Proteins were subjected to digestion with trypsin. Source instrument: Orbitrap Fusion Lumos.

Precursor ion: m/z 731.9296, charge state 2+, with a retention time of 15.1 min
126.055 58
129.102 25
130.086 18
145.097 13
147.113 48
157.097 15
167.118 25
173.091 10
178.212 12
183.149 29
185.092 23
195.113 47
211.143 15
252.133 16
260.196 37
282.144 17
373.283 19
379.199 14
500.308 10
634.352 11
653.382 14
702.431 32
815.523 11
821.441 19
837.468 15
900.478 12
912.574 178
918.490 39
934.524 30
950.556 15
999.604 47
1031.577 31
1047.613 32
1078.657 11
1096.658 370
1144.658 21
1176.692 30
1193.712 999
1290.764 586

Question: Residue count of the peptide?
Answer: Length: 14 residues.

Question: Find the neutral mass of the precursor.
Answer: Take the m/z, subtract 1.00728, multiply what remains by 2, and you get 1461.845 Da.

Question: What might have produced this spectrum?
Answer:
#1 ATPPPSPLLSELLK (almost certain, 99%)

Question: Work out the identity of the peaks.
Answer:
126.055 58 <?>
129.102 25 <y1-H2O>
130.086 18 <y1-NH3>
145.097 13 <a2>
147.113 48 <y1>
157.097 15 <int. PS-CO>
167.118 25 <int. PP-CO>
173.091 10 <b2>
178.212 12 <?>
183.149 29 <int. PL-CO>
185.092 23 <int. PS>
195.113 47 <int. PP>
211.143 15 <int. PL>
252.133 16 <b3-H2O>
260.196 37 <y2>
282.144 17 <int. PPS>
373.283 19 <y3>
379.199 14 <int. PPPS>
500.308 10 <y9++>
634.352 11 <?>
653.382 14 <int. PLLSEL>
702.431 32 <y6>
815.523 11 <y7>
821.441 19 <?>
837.468 15 <?>
900.478 12 <?>
912.574 178 <y8>
918.490 39 <?>
934.524 30 <?>
950.556 15 <?>
999.604 47 <y9>
1031.577 31 <?>
1047.613 32 <?>
1078.657 11 <y10-H2O>
1096.658 370 <y10>
1144.658 21 <?>
1176.692 30 <y11-NH3>
1193.712 999 <y11>
1290.764 586 <y12>

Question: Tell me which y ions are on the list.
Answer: y1, y2, y3, y6, y7, y8, y9, y10, y11 and y12.